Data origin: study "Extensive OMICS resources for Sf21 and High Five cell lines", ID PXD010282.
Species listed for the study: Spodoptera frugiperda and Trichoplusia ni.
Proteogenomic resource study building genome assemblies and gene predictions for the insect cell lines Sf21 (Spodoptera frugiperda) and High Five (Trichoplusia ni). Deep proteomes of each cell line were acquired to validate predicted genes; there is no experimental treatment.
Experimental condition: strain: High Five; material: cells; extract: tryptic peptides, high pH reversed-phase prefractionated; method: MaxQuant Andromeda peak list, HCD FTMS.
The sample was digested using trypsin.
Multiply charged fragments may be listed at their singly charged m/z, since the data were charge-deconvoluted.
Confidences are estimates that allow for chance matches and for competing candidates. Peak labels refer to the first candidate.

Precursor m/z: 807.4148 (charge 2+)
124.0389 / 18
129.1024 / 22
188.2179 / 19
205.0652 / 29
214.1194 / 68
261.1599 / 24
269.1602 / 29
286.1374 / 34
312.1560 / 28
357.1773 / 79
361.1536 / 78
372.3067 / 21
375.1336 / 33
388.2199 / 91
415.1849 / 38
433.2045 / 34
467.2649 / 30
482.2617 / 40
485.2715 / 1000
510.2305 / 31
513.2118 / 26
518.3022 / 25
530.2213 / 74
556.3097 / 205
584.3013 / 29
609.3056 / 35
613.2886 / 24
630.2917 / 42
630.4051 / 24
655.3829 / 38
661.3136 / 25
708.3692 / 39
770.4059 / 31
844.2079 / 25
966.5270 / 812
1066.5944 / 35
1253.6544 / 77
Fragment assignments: a2 = 129.1024; int(GM(+15.99)) = 205.0652; b3 = 214.1194; int(PVD) = 312.1560; b4 = 361.1536; y4 = 388.2199; y5-H2O = 467.2649; int(PVDVA) = 482.2617; y5 = 485.2715; y6 = 556.3097; b7-CH4SO = 584.3013; b7-H2O = 630.2917; y7 = 655.3829; y8 = 770.4059; y10 = 966.5270
Likeliest peptide: GVGM(+15.99)STVPVDVAPPSGK
Probability correct: 99%
Other contenders: none in contention
Error: +1.2 ppm | Bonds covered: 8 of 16 | Source protein: 5-oxoprolinase (LOC113494140, A0A7E5VIG4) | Protein positions: 641-657 | Protein's organism: Trichoplusia ni | Stretches of unproven order: G1-G3, S5-V7, P8-V9, P14-K17